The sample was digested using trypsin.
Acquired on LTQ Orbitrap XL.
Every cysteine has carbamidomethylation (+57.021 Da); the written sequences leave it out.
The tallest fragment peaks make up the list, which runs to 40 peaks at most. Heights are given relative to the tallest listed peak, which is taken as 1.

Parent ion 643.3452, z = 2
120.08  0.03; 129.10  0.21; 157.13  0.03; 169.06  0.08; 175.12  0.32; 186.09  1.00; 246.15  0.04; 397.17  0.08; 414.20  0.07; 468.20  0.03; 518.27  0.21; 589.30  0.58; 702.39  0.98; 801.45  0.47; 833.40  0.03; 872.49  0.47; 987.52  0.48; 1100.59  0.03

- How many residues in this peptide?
  A total of 12 residues.

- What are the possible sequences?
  {"ANLDAVLANTQR": "very high, 99%"}

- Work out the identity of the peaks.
  169.06 b2-NH3
175.12 y1
186.09 b2
397.17 b4-NH3
414.20 b4
518.27 y4
589.30 y5
702.39 y6
801.45 y7
872.49 y8
987.52 y9